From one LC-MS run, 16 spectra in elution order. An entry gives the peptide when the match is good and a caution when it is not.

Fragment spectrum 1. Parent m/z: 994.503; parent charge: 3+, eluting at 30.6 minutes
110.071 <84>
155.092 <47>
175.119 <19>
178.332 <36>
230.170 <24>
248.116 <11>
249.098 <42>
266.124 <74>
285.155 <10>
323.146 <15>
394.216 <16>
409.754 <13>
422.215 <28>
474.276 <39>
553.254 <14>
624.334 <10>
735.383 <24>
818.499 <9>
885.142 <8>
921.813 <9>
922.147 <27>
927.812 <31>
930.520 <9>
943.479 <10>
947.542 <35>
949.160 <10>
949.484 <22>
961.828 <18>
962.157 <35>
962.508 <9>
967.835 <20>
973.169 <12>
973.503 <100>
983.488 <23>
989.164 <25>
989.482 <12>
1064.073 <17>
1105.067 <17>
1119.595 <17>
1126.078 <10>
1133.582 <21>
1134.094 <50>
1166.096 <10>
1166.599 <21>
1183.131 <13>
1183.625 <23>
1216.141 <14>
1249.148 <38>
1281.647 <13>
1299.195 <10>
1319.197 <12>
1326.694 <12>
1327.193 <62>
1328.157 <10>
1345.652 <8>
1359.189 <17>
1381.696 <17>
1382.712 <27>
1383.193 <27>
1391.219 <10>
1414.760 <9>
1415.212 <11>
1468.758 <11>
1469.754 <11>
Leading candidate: HQGVMVGM(ox)GQK(tmt)DSYVGDEAQSK(tmt)R, 90%
What each peak is:
175.119	y1
818.499	y5
409.754	y5++
947.542	y6
474.276	y6++
1119.595	y8
1468.758	y11
266.124	b2
323.146	b3
422.215	b4
553.254	b5
930.520	y6-NH3
962.508	y13-NH3++
248.116	b2-H2O
249.098	b2-NH3
1381.696	b11-NH3
394.216	a4
973.169	prec-CH4SO+++
285.155	internal QGV
110.071	imm(H)
230.170	whole tag
1469.754	y11 M+1

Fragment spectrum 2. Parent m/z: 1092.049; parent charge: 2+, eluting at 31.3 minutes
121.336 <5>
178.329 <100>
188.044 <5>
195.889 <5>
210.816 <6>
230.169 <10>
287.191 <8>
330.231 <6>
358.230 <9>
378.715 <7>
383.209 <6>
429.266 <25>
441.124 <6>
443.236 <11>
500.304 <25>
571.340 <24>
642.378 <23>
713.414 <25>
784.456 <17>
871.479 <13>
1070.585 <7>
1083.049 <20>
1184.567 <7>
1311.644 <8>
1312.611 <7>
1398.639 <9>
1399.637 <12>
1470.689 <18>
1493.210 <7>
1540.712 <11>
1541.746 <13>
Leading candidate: (tmt)-GAAAAAAASGAAGGGGGGAGAGAPGGGR selected as M+1, 90%
What each peak is:
443.236	y5
1398.639	y20
1540.712	y22
287.191	b1
358.230	b2
429.266	b3
500.304	b4
571.340	b5
642.378	b6
713.414	b7
784.456	b8
871.479	b9
1070.585	b12
330.231	a2
230.169	whole tag
1399.637	y20 M+1

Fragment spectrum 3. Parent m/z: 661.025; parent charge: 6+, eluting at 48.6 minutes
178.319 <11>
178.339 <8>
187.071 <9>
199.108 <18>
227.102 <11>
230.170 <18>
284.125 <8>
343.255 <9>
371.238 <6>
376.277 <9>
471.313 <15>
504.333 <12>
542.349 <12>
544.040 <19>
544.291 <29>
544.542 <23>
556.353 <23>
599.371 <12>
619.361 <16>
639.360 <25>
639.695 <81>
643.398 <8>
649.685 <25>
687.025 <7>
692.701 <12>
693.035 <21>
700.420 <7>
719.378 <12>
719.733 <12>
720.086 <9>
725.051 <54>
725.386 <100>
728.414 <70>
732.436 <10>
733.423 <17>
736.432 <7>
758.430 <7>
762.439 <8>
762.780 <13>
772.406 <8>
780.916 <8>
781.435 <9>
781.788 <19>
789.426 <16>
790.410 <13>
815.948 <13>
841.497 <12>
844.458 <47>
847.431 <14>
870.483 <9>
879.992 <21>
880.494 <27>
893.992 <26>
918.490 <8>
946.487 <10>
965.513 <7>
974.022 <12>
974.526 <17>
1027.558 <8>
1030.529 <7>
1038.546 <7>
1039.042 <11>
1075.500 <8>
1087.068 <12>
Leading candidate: (tmt)-IQAGEIGEMK(tmt)DGVPEGAQLQGPVHRNPTYRPR selected as M+2, 90%
What each peak is:
725.386	y12++
974.022	y17++
649.685	y17+++
1038.546	y18++
692.701	y18+++
1087.068	y19++
725.051	y19+++
343.255	b1
471.313	b2
542.349	b3
599.371	b4
728.414	b5
841.497	b6
1027.558	b8
758.430	b10++
815.948	b11++
844.458	b12++
893.992	b13++
772.406	y6-NH3
780.916	y13-NH3++
965.513	y17-NH3++
700.420	a5
187.071	internal GE
199.108	internal PT
227.102	internal PE
284.125	internal PEG
230.170	whole tag
693.035	y18+++ M+1
974.526	y17++ M+1
1039.042	y18++ M+1

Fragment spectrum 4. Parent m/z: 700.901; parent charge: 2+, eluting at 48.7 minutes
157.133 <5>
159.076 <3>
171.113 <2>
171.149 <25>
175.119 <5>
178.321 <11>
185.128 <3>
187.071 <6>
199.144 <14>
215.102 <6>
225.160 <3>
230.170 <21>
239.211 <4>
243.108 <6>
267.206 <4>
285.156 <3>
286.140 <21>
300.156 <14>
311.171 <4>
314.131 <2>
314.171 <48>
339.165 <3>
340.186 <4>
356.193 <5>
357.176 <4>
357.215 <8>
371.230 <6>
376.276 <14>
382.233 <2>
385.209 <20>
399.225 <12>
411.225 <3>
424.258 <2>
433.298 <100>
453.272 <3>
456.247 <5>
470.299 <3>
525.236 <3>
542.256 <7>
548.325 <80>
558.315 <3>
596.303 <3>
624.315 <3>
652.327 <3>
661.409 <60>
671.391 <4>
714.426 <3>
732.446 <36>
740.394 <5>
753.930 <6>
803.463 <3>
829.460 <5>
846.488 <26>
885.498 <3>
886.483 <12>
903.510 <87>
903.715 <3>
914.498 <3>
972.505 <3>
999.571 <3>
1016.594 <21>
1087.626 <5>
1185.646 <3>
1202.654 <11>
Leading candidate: VVDALGNAIDGK(tmt), 99%
What each peak is:
376.276	y1
433.298	y2
548.325	y3
661.409	y4
732.446	y5
846.488	y6
903.510	y7
1016.594	y8
1087.626	y9
1202.654	y10
199.144	b2
314.171	b3
385.209	b4
740.394	b8
829.460	y6-NH3
885.498	y7-H2O
886.483	y7-NH3
999.571	y8-NH3
652.327	b7-NH3
171.149	a2
357.215	a4
157.133	internal AL-CO
159.076	internal DA-CO
171.113	internal LG
185.128	internal AL
187.071	internal DA
215.102	internal VD
243.108	internal GNA
285.156	internal LGN
286.140	internal VDA
300.156	internal DAL
356.193	internal ALGN
357.176	internal DALG
399.225	internal VDAL
230.170	whole tag

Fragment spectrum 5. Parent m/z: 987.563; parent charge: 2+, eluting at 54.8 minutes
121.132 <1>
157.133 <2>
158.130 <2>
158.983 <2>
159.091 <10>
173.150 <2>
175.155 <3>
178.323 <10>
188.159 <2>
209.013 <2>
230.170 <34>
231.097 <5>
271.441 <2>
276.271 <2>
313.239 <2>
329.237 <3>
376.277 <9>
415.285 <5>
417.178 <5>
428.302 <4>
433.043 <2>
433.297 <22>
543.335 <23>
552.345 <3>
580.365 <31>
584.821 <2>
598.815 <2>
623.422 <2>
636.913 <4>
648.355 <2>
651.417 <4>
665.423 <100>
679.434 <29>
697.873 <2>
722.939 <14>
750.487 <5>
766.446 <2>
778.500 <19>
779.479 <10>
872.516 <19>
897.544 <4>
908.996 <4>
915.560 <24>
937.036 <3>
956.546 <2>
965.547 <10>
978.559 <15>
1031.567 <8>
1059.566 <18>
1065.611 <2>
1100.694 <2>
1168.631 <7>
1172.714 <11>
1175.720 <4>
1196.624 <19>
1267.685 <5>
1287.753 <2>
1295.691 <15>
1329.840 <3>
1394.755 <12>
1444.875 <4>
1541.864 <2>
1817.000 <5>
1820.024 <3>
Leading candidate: TEWLDGK(tmt)HVVFGK(tmt), 99%
What each peak is:
376.277	y1
433.297	y2
580.365	y3
679.434	y4
778.500	y5
915.560	y6
636.913	y7++
1329.840	y8
665.423	y8++
1444.875	y9
722.939	y9++
779.479	y10++
872.516	y11++
937.036	y12++
231.097	b2
417.178	b3
1059.566	b7
1196.624	b8
598.815	b8++
1295.691	b9
648.355	b9++
1394.755	b10
415.285	y2-H2O
1031.567	a7
1168.631	a8
978.559	prec-H2O++
552.345	internal GK(tmt)H
651.417	internal GK(tmt)HV
159.091	imm(W)
230.170	whole tag

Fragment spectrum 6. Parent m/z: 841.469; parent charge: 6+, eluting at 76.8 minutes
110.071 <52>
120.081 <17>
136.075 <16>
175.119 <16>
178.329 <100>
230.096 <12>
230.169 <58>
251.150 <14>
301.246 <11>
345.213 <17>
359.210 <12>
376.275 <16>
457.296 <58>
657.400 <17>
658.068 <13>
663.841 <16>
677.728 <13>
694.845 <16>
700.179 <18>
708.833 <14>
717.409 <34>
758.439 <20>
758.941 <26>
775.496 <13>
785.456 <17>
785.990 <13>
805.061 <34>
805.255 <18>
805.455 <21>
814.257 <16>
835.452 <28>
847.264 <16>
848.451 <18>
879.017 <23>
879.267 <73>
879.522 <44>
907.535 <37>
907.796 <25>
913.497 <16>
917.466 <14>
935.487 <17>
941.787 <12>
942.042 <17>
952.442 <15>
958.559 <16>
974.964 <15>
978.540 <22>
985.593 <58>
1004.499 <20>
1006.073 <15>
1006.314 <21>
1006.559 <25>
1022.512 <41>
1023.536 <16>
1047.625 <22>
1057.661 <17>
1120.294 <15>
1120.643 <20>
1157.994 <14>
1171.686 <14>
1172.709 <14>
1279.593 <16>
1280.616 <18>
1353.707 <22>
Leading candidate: (tmt)-INPYMSSPC(cam)HIEMILTEK(tmt)EQIVPK(tmt)PEEEVAQK(tmt)K(tmt) selected as M+2, 90%
What each peak is:
376.275	y1
758.439	y9++
985.593	y11++
657.400	y11+++
1171.686	y22+++
457.296	b2
717.409	b4
848.451	b5
935.487	b6
1022.512	b7
1279.593	b9
708.833	b10++
917.466	b6-H2O
1004.499	b7-H2O
110.071	imm(H)
136.075	imm(Y)
230.169	whole tag
758.941	y9++ M+1

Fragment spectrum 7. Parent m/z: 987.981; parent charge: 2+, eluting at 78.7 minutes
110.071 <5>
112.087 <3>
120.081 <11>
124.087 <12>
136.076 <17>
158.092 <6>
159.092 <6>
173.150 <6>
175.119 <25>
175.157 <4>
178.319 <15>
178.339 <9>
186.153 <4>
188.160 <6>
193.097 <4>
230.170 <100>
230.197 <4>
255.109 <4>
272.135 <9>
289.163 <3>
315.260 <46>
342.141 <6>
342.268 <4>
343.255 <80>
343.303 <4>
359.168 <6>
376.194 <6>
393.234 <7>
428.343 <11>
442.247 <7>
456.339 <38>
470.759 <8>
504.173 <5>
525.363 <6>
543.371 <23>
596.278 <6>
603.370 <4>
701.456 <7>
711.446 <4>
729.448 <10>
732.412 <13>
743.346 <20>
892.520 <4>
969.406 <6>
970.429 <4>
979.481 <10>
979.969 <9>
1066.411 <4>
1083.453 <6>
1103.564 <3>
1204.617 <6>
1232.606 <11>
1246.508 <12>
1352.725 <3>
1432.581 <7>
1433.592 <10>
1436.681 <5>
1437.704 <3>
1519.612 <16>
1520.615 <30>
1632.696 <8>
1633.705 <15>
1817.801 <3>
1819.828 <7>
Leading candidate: (tmt)-LISWYD(-h2o)NEFGYSNR, 90%
What each peak is:
175.119	y1
289.163	y2
376.194	y3
596.278	y5
743.346	y6
1083.453	y9
1246.508	y10
1432.581	y11
1519.612	y12
1632.696	y13
343.255	b1
456.339	b2
543.371	b3
729.448	b4
892.520	b5
1103.564	b7
1232.606	b8
1436.681	b10
158.092	y1-NH3
272.135	y2-NH3
359.168	y3-NH3
969.406	y8-NH3
1066.411	y9-NH3
525.363	b3-H2O
711.446	b4-H2O
315.260	a1
428.343	a2
701.456	a4
1204.617	a8
979.481	prec-NH3++
504.173	internal YD(-h2o)NE
112.087	imm(R-NH3)
120.081	imm(F)
136.076	imm(Y)
159.092	imm(W)
230.170	whole tag
1433.592	y11 M+1
1633.705	y13 M+1

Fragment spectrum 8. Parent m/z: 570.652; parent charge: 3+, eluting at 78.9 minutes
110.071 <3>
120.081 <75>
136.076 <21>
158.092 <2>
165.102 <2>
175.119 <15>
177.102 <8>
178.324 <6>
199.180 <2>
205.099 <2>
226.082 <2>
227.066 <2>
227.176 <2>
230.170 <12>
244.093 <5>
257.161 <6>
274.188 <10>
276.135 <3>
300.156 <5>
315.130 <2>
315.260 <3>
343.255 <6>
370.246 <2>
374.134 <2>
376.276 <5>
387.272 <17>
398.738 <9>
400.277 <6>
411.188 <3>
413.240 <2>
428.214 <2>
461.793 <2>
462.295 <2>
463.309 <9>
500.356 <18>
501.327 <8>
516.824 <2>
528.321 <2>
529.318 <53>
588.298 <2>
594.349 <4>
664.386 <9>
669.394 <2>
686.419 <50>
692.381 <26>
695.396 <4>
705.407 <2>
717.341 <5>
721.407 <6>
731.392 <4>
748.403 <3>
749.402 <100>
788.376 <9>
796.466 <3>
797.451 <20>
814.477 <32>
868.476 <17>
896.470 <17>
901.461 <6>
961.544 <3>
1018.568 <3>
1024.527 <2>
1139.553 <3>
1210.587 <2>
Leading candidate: (tmt)-LGEYGFQN(deam)ALIVR, 98%
What each peak is:
175.119	y1
274.188	y2
387.272	y3
500.356	y4
686.419	y6
814.477	y7
961.544	y8
1018.568	y9
343.255	b1
400.277	b2
529.318	b3
692.381	b4
749.402	b5
896.470	b6
1024.527	b7
1139.553	b8
1210.587	b9
158.092	y1-NH3
257.161	y2-NH3
370.246	y3-NH3
669.394	y6-NH3
797.451	y7-NH3
731.392	b5-H2O
315.260	a1
501.327	a3
664.386	a4
721.407	a5
868.476	a6
177.102	internal GF-CO
199.180	internal LI-CO
205.099	internal GF
227.176	internal LI
244.093	internal QN(deam)
276.135	internal FQ
300.156	internal N(deam)AL
315.130	internal QN(deam)A
413.240	internal N(deam)ALI
428.214	internal QN(deam)AL
120.081	imm(F)
136.076	imm(Y)
230.170	whole tag

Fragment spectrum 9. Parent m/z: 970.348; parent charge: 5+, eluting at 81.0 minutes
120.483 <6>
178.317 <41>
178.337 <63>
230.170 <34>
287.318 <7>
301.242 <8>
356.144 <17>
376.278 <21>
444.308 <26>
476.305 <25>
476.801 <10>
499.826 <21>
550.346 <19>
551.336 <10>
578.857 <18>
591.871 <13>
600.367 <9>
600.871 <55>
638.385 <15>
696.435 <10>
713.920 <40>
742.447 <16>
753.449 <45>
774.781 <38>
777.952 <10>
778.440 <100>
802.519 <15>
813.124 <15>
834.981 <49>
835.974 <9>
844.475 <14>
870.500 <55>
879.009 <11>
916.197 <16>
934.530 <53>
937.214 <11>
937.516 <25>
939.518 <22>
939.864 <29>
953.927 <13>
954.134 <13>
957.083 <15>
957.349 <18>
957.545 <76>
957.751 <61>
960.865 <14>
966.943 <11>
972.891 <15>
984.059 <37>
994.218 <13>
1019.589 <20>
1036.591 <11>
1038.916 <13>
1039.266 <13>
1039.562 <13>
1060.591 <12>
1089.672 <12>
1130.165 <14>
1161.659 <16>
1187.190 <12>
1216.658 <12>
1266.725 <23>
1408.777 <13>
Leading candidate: (tmt)-QSK(tmt)PVTTPEEIAQVATISAN(deam)GDK(tmt)EIGNIISDAM(ox)K(tmt)K(tmt) selected as M+1, 80%; (tmt)-QSK(tmt)PVTTPEEIAQVATISANGDK(tmt)EIGN(deam)IISDAM(ox)K(tmt)K(tmt) selected as M+1, 5%
What each peak is for the leading candidate:
376.278	y1
476.305	y4++
1161.659	y15++
774.781	y15+++
813.124	y16+++
960.865	y21+++
1036.591	y23+++
802.519	b3
499.826	b5++
550.346	b6++
600.871	b7++
713.920	b9++
778.440	b10++
834.981	b11++
870.500	b12++
934.530	b13++
984.059	b14++
1019.589	b15++
444.308	y4-CH4SO++
1089.672	y6-CH4SO
591.871	b7-H2O++
957.349	prec-CH4SO^5
356.144	internal PEE
230.170	whole tag
957.545	prec-CH4SO^5 M+1
957.751	prec-CH4SO^5 M+2

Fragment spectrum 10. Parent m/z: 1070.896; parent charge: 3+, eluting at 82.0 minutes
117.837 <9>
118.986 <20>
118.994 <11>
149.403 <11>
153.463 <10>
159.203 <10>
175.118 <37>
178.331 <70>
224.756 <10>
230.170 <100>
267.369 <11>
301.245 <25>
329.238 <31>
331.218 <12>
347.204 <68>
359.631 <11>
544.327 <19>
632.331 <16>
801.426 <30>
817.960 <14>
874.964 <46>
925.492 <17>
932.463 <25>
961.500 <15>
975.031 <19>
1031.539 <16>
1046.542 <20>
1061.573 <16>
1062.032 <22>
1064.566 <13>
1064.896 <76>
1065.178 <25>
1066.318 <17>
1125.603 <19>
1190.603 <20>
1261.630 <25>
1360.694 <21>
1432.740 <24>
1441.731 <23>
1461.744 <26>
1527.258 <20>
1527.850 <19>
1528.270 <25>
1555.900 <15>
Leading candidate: (tmt)-VSGAQEMVSSAK(tmt)DTVATQLSEAVDATR selected as M+1, 99%
What each peak is:
175.118	y1
347.204	y3
632.331	y6
961.500	y9
1190.603	y11
1261.630	y12
1360.694	y13
1461.744	y14
1046.542	y18++
329.238	b1
544.327	b4
801.426	b6
932.463	b7
1031.539	b8
874.964	b13++
925.492	b14++
975.031	b15++
301.245	a1
1064.566	prec-H2O+++
1064.896	prec-NH3+++
230.170	whole tag

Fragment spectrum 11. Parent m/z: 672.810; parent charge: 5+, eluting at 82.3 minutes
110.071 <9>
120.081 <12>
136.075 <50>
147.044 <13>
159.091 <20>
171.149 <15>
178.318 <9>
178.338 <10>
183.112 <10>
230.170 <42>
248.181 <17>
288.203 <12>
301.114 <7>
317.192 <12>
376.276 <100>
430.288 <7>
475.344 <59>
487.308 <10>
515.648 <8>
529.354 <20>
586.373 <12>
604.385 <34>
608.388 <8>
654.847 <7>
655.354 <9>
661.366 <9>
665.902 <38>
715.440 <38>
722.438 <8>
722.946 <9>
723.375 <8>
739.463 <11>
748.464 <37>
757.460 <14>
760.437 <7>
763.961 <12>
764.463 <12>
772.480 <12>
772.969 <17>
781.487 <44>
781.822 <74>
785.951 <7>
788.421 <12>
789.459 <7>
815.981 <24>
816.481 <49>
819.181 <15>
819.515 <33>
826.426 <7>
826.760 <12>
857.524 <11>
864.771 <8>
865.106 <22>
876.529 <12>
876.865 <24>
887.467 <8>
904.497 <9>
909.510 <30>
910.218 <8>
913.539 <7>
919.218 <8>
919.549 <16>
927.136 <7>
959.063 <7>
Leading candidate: (tmt)-SLVLDTK(tmt)DLTIEK(tmt)VVIN(deam)GQEVK(tmt) selected as M+1, 85%
What each peak is:
376.276	y1
475.344	y2
604.385	y3
789.459	y5
904.497	y6
430.288	b2
529.354	b3
757.460	b5
608.388	b7++
665.902	b8++
722.438	b9++
772.969	b10++
715.440	b13+++
748.464	b14+++
781.487	b15+++
819.181	b16+++
857.524	b17+++
876.529	b18+++
919.218	b19+++
586.373	y3-H2O
887.467	y6-NH3
763.961	b10-H2O++
301.114	internal N(deam)GQ
487.308	internal EK(tmt)
230.170	whole tag
722.946	b9++ M+1
764.463	b10-H2O++ M+1
781.822	b15+++ M+1
819.515	b16+++ M+1
876.865	b18+++ M+1
919.549	b19+++ M+1

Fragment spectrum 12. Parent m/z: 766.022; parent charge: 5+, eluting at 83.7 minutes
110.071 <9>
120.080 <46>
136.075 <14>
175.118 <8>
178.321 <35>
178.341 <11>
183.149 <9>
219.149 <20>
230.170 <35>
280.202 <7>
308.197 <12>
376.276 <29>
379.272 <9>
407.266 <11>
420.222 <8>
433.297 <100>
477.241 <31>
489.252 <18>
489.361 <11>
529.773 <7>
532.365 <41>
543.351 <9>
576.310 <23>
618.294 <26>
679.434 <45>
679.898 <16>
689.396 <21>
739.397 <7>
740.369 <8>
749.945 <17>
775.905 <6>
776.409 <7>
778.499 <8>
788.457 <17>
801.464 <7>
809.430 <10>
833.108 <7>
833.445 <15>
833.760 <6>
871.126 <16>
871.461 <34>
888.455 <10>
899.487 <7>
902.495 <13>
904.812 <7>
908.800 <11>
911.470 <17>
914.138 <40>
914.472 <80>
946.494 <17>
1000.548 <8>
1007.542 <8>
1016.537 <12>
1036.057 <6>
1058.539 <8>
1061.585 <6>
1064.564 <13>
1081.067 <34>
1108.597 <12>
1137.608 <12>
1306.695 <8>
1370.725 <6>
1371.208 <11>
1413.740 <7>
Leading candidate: (tmt)-GSDEPPVFLEIHYK(tmt)GSPNANEPPLVFVGK(tmt) selected as M+1, 95%
What each peak is:
376.276	y1
433.297	y2
532.365	y3
679.434	y4
778.499	y5
543.351	y8++
489.252	b3
618.294	b4
911.470	b7
1058.539	b8
1413.740	b11
775.905	b12++
1036.057	b14++
1064.564	b15++
809.430	b18+++
833.108	b19+++
871.126	b20+++
914.138	b21+++
946.494	b22+++
1016.537	b24+++
308.197	internal PPL
407.266	internal PPLV
110.071	imm(H)
120.080	imm(F)
136.075	imm(Y)
230.170	whole tag
776.409	b12++ M+1
833.445	b19+++ M+1
871.461	b20+++ M+1
914.472	b21+++ M+1

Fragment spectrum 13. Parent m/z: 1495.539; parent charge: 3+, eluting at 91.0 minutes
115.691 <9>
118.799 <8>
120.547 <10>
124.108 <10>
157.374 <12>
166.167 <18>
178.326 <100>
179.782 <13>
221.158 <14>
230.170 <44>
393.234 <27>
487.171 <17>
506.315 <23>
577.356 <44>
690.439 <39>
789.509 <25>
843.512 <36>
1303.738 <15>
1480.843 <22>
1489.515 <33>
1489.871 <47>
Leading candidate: (tmt)-YIAIVSTTVETK(tmt)EPEK(tmt)EIRPALELLEPIEQK(tmt) selected as M+1, 60%
What each peak is:
843.512	y5
393.234	b1
506.315	b2
577.356	b3
690.439	b4
789.509	b5
1303.738	b17++
1489.515	prec-NH3+++
230.170	whole tag

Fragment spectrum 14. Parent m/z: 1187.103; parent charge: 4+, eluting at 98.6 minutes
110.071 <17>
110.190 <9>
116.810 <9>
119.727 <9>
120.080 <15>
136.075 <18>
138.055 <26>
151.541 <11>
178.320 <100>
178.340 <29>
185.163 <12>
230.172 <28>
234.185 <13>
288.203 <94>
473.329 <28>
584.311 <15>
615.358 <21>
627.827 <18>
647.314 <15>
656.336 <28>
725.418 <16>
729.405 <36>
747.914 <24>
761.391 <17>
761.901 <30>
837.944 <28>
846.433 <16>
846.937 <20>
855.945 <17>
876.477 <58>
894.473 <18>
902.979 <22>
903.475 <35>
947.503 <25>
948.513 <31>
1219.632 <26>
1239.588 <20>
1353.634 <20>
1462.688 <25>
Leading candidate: (tmt)-TNVANFPGHSGPITSIAFSEN(deam)GYYLATAADDSSVK(tmt)LWDLR selected as M+1, 90%
What each peak is:
288.203	y2
903.475	y14++
615.358	b4
729.405	b5
876.477	b6
584.311	b9++
627.827	b10++
656.336	b11++
761.391	b13++
947.503	b17++
894.473	y14-H2O++
846.433	b15-H2O++
846.937	b15-NH3++
902.979	b16-H2O++
110.071	imm(H)
120.080	imm(F)
136.075	imm(Y)
230.172	whole tag

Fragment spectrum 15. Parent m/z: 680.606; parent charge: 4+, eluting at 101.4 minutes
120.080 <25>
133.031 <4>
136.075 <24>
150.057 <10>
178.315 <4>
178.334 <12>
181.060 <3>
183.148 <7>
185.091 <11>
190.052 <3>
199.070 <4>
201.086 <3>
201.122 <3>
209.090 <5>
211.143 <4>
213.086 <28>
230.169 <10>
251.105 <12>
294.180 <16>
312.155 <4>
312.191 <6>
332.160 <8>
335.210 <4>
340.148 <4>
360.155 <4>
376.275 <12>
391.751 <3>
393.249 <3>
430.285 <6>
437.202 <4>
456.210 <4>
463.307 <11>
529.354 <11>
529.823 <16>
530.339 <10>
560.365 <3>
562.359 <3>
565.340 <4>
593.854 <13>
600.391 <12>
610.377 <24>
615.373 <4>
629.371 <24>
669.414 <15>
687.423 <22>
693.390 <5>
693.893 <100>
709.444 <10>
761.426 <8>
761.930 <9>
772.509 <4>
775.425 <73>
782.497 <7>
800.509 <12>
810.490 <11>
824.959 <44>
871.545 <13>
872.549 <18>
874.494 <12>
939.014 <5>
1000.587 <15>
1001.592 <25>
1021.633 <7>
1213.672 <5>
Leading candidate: (tmt)-IK(tmt)WGDAGAEYVVESTGVFTTM, 99%
What each peak is:
150.057	y1
251.105	y2
529.823	b5++
565.340	b6++
593.854	b7++
629.371	b8++
693.893	b9++
775.425	b10++
824.959	b11++
874.494	b12++
939.014	b13++
463.307	b4-H2O++
201.086	internal AE
120.080	imm(F)
136.075	imm(Y)
230.169	whole tag

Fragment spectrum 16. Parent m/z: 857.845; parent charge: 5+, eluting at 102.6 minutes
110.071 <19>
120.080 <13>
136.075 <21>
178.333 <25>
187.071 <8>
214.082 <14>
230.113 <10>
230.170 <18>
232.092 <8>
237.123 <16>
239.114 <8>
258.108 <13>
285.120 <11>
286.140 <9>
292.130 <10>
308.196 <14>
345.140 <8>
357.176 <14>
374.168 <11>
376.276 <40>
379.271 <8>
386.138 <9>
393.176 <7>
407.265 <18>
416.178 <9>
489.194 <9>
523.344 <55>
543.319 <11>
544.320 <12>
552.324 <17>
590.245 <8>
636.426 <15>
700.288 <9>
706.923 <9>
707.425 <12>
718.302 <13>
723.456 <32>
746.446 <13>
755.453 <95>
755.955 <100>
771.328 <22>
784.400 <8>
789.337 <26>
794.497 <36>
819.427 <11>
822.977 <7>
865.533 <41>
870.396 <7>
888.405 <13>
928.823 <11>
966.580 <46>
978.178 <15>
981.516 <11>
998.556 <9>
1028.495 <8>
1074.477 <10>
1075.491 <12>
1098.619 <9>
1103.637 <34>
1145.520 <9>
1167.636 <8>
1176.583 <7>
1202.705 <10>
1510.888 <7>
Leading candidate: SGSAADTQAVADAVTYQLGFHSIELNEPPLVHTAASLFK(tmt), 99%
What each peak is:
376.276	y1
523.344	y2
636.426	y3
723.456	y4
794.497	y5
865.533	y6
966.580	y7
1103.637	y8
552.324	y8++
1202.705	y9
706.923	y11++
755.453	y12++
232.092	b3
374.168	b5
489.194	b6
590.245	b7
718.302	b8
789.337	b9
888.405	b10
1074.477	b12
1145.520	b13
543.319	y8-H2O++
746.446	y12-H2O++
214.082	b3-H2O
285.120	b4-H2O
700.288	b8-H2O
771.328	b9-H2O
870.396	b10-H2O
187.071	internal AD
230.113	internal TQ
239.114	internal HT
258.108	internal AAD
286.140	internal VAD
292.130	internal YQ
308.196	internal PPL
345.140	internal DTQ
357.176	internal ELN
393.176	internal TYQ
407.265	internal PPLV
416.178	internal ADTQ
544.320	internal PPLVH
110.071	imm(H)
120.080	imm(F)
136.075	imm(Y)
230.170	whole tag
707.425	y11++ M+1
755.955	y12++ M+1

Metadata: Organism(s): Homo sapiens. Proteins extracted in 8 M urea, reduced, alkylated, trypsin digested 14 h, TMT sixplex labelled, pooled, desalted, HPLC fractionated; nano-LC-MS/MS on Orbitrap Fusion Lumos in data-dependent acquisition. The protein sample was treated with trypsin for digestion. Data were collected with HCD fragmentation on Orbitrap Fusion Lumos.